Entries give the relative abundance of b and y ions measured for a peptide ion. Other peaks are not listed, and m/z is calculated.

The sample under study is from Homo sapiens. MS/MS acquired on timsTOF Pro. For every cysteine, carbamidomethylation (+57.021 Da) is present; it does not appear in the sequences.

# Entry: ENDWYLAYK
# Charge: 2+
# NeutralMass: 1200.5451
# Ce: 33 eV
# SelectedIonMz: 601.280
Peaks
peak(1072.51, 45) "y8"
peak(958.47, 22) "y7"
peak(843.44, 64) "y6"
peak(657.36, 79) "y5"
peak(494.30, 75) "y4"
peak(381.21, 100) "y3"
peak(359.12, 72) "b3"
peak(310.18, 98) "y2"
END

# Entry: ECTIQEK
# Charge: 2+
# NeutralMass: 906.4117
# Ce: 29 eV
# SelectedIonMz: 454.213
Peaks
peak(778.38, 64) "y6"
peak(632.27, 60) "b5"
peak(618.35, 89) "y5"
peak(517.30, 56) "y4"
peak(404.21, 100) "y3"
peak(290.08, 57) "b2"
peak(276.16, 69) "y2"
END

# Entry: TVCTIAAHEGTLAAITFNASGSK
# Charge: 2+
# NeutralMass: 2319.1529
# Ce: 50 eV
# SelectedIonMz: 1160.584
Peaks
peak(1066.55, 75) "y11"
peak(1040.48, 100) "b10"
peak(995.52, 65) "y10"
peak(983.46, 100) "b9"
peak(710.35, 73) "y7"
peak(378.20, 87) "y4"
END

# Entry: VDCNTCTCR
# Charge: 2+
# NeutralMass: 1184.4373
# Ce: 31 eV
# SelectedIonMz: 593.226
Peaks
peak(1086.38, 63) "y8"
peak(971.35, 59) "y7"
peak(811.32, 100) "y6"
peak(750.25, 43) "b6"
peak(697.28, 50) "y5"
peak(596.23, 74) "y4"
END

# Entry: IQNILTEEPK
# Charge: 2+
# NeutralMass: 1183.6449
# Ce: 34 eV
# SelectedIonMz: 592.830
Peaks
peak(1071.57, 14) "y9"
peak(943.51, 100) "y8"
peak(829.47, 29) "y7"
peak(716.38, 41) "y6"
peak(683.41, 32) "b6"
peak(603.30, 30) "y5"
peak(502.25, 35) "y4"
peak(469.28, 25) "b4"
peak(356.19, 44) "b3"
peak(244.17, 51) "y2"
END

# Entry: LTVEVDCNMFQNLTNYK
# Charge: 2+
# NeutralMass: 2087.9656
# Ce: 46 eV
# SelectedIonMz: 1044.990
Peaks
peak(1337.59, 33) "b11"
peak(1272.60, 55) "y10"
peak(1209.53, 34) "b10"
peak(1027.52, 71) "y8"
peak(880.45, 38) "y7"
peak(752.39, 62) "y6"
peak(657.35, 70) "b6"
peak(638.35, 82) "y5"
peak(542.32, 86) "b5"
peak(525.27, 95) "y4"
peak(443.25, 100) "b4"
peak(424.22, 60) "y3"
END

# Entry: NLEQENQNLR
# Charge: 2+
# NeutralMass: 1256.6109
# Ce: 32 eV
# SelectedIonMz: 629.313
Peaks
peak(1030.49, 60) "y8"
peak(901.45, 32) "y7"
peak(773.39, 100) "y6"
peak(644.35, 38) "y5"
peak(530.30, 45) "y4"
peak(357.18, 57) "b3"
peak(228.13, 77) "b2"
END

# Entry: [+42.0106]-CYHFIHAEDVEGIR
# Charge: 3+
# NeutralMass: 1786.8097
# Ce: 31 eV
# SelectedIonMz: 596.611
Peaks
peak(1215.49, 33) "b9"
peak(793.39, 44) "y13²⁺"
peak(763.32, 37) "b5"
peak(722.30, 24) "b11²⁺"
peak(573.34, 77) "y5"
peak(474.27, 100) "y4"
peak(345.22, 45) "y3"
END

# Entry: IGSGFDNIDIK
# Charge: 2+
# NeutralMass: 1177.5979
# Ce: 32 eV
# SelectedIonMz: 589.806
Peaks
peak(1065.52, 49) "y10"
peak(1008.50, 45) "y9"
peak(921.47, 29) "y8"
peak(919.42, 48) "b9"
peak(864.45, 66) "y7"
peak(717.38, 47) "y6"
peak(691.30, 80) "b7"
peak(602.35, 100) "y5"
peak(375.22, 85) "y3"
END

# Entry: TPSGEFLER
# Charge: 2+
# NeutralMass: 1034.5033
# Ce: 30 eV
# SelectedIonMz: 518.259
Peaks
peak(934.46, 16) "y8"
peak(861.40, 27) "b8"
peak(837.41, 100) "y7"
peak(750.38, 67) "y6"
peak(732.36, 28) "b7"
peak(693.36, 11) "y5"
peak(564.31, 52) "y4"
peak(472.20, 20) "b5"
peak(304.16, 32) "y2"
peak(199.11, 31) "b2"
END